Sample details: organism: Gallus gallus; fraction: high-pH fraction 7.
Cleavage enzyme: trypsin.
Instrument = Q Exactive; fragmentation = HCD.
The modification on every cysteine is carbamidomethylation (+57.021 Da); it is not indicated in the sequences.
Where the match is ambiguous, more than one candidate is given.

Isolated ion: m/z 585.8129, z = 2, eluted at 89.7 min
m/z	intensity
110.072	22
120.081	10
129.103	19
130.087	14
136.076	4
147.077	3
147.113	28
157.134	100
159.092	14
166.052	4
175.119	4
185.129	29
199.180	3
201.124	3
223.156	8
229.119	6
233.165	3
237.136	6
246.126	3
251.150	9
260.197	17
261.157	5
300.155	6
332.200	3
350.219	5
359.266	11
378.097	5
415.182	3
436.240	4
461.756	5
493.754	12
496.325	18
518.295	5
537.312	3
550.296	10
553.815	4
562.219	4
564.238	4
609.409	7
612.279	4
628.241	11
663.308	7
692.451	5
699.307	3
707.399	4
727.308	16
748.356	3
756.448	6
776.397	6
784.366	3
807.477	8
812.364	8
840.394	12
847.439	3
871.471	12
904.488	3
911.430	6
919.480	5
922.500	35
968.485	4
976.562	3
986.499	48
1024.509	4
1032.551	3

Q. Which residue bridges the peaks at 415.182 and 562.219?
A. Peak-to-peak difference 147.037; matches methionine (M) with oxidation, residue mass 147.035.

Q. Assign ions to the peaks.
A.
mz,ion
147.113,y1 +K
260.197,y2 +L
359.266,y3 +V
496.325,y4 +H
609.409,y5 +I
756.448,y6 +M[Oxidation]
871.471,y7 +D
436.240,y7++
986.499,y8 +D
493.754,y8++
550.296,y9++ +L
185.129,b2 +AL
300.155,b3 +D
415.182,b4 +D
562.219,b5 +M[Oxidation]
812.364,b7 +IH
911.430,b8 +V
1024.509,b9 +L
129.103,y1-H2O
130.087,y1-NH3
692.451,y6-CH4SO
807.477,y7-CH4SO
922.500,y8-CH4SO
968.485,y8-H2O
461.756,y8-CH4SO++
518.295,y9-CH4SO++
157.134,a2
784.366,a7
553.815,precursor-CH4SO++
201.124,int. LD-CO
223.156,int. IH-CO
229.119,int. LD
237.136,int. HV
251.150,int. IH
350.219,int. IHV
378.097,int. DDM[Oxidation]
110.072,imm(H)

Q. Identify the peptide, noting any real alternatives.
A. ALDDM[Oxidation]IHVLK
Probability correct: 99%

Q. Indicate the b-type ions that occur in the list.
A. b2, b3, b4, b5, b7, b8 and b9.

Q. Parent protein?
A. T-complex protein 1 subunit gamma (CCT3, A0A8V1ACX6, Gallus gallus), residues 129 to 138.